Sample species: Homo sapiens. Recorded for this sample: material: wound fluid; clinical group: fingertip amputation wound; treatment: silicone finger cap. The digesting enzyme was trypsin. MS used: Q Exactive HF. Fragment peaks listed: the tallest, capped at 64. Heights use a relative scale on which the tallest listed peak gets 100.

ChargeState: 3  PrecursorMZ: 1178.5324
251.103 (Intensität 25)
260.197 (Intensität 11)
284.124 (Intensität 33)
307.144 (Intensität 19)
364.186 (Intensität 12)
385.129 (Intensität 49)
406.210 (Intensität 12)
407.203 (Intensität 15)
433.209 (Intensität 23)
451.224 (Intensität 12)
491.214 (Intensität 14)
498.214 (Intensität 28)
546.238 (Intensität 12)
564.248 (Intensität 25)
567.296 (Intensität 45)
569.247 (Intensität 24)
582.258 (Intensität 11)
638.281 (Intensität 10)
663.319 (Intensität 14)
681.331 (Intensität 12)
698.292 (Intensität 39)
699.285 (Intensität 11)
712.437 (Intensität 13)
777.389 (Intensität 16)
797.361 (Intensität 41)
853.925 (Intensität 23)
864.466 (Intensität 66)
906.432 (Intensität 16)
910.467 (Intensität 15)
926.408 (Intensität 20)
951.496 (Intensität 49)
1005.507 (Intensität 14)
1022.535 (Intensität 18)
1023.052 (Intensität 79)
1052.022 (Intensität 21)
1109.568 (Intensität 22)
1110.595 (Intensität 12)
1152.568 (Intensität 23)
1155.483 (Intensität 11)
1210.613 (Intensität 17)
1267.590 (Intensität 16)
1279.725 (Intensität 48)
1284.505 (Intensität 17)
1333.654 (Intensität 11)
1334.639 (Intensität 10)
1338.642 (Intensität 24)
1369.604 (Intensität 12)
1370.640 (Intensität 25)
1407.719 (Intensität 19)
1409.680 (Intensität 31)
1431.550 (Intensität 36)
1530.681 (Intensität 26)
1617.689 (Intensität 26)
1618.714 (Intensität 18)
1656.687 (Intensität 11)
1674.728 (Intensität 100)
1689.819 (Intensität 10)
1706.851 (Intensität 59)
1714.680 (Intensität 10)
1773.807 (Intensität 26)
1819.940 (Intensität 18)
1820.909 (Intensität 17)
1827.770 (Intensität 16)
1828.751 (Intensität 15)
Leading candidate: SHC[Carbamidomethyl]IAEVENDEMPADLPSLAADFVESK[Carbamidomethyl]DVC[Carbamidomethyl]K
Confidence: doubtful
Lower-ranked matches: SHC[Carbamidomethyl]IAEVENDEM[Carbamidomethyl]PADLPSLAADFVESKDVC[Carbamidomethyl]K [doubtful]
Peak identities (top candidate):
b3: 385.129
b7: 797.361
b6: 698.292
b4: 498.214
b5: 569.247
b8: 926.408
y2: 307.144
b11: 1284.505
y3: 406.210
b10: 1155.483
b12-H2O++: 699.285